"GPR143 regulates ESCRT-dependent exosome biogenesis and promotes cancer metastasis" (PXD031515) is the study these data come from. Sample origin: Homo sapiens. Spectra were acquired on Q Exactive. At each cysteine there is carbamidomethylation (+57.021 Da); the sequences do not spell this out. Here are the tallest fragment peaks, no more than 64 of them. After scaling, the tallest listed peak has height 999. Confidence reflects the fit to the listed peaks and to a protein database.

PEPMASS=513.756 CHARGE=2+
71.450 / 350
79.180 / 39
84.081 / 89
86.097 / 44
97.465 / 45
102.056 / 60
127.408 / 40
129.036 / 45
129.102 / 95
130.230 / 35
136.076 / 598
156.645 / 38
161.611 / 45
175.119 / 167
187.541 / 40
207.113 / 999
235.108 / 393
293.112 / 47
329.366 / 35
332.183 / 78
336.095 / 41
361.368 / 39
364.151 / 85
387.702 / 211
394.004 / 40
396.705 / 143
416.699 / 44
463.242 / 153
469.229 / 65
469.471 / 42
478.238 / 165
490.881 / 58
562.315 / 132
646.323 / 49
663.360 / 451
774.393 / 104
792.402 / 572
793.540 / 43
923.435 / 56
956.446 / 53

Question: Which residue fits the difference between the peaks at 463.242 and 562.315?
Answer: The step is 99.073; valine (V) has residue mass 99.068 and matches it.

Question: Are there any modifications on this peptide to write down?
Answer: Modifications to report: none.

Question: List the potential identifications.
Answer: AYETVCKR (99%)

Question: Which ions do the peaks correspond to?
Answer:
84.081 immonium K-NH3
102.056 immonium E
136.076 immonium Y
175.119 y1
207.113 a2
235.108 b2
293.112 YE internal
332.183 y5(2+)
364.151 b3
387.702 y6-H2O(2+)
396.705 y6(2+)
463.242 y3
469.229 y7-H2O(2+)
478.238 y7(2+)
562.315 y4
663.360 y5
774.393 y6-H2O
792.402 y6

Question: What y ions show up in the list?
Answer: y1, y3, y4, y5, y6 and y7.